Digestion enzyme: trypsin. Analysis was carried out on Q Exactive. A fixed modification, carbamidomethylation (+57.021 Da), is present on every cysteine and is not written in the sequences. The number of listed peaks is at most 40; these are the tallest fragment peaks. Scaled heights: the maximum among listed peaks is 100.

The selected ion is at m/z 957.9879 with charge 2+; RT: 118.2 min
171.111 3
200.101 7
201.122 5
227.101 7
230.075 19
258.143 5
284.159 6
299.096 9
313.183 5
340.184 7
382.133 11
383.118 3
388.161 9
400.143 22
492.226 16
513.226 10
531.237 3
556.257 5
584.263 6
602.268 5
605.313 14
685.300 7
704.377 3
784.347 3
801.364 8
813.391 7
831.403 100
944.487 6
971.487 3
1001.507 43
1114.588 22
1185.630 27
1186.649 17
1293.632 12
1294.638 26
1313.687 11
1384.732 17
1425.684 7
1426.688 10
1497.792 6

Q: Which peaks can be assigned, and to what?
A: int. IG = 171.11, int. AQ = 200.10, int. LS = 201.12, int. PE = 227.10, b2 = 230.08, y2-H2O = 258.14, b3-H2O = 299.10, int. LAQ = 313.18, int. IPE = 340.18, b4-H2O = 400.14, y4 = 492.23, b5-H2O = 513.23, b5 = 531.24, int. PELSE = 556.26, b6-H2O = 584.26, b6 = 602.27, y5 = 605.31, int. PELSEE = 685.30, b8-NH3 = 784.35, b8 = 801.36, y7-H2O = 813.39, y7 = 831.40, y8 = 944.49, b10 = 971.49, y9 = 1001.51, y10 = 1114.59, y11 = 1185.63, b13-NH3 = 1293.63, y12 = 1313.69, y13 = 1384.73, y14 = 1497.79

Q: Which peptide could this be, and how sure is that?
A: NDSTLAQAIGIPELSEEK [0.99]

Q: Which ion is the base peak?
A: The annotation at m/z 831.403 is y7, which stands for the last 7 residues (PELSEEK), charge 1+.